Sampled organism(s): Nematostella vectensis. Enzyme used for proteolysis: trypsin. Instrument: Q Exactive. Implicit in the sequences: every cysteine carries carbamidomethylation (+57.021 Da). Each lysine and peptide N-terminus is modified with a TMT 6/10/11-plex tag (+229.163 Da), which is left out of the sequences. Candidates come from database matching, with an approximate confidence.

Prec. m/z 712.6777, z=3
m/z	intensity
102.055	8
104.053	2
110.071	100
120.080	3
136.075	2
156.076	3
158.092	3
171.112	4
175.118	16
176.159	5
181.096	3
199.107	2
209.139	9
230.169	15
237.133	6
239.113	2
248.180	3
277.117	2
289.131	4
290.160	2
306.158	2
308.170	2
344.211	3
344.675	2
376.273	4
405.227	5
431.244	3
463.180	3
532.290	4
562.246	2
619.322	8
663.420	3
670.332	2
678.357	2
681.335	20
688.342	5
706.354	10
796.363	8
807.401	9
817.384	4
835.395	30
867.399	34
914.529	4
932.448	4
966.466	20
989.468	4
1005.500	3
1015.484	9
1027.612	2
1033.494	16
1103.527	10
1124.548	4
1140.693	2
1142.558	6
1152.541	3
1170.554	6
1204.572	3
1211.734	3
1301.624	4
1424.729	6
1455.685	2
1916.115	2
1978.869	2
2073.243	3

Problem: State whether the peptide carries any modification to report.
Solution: No, nothing to report.

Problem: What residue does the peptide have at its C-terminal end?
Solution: R (arginine).

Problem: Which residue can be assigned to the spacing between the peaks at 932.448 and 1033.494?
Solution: The gap is 101.046, which matches threonine (T), residue mass 101.048.

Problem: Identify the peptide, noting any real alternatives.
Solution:
* NSTSSEPTHVADFEVMR 99%

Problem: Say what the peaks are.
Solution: imm E at 102.055; imm M at 104.053; imm H at 110.071; imm F at 120.080; y1-NH3 at 158.092; internal VA at 171.112; y1 at 175.118; internal PT-H2O at 181.096; internal PT at 199.107; internal HV-CO at 209.139; cleaved tag at 230.169; internal HV at 237.133; internal TH at 239.113; internal FE at 277.117; y2-NH3 at 289.131; y2 at 306.158; internal HVA at 308.170; b1 at 344.211; y3 at 405.227; b2 at 431.244; internal ADFE at 463.180; b3 at 532.290; b4 at 619.322; a5 at 678.357; y5 at 681.335; b5-H2O at 688.342; b5 at 706.354; y6 at 796.363; a6 at 807.401; b6-H2O at 817.384; b6 at 835.395; y7 at 867.399; b7 at 932.448; y8 at 966.466; a8 at 1005.500; b8-H2O at 1015.484; b8 at 1033.494; y9 at 1103.527; a9 at 1142.558; b9-H2O at 1152.541; b9 at 1170.554; y10 at 1204.572; y11 at 1301.624; b12 at 1455.685

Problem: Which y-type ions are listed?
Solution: y1, y2, y3, y5, y6, y7, y8, y9, y10 and y11.

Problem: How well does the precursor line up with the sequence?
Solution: The expected m/z is 712.6792, making the error -2.0 ppm.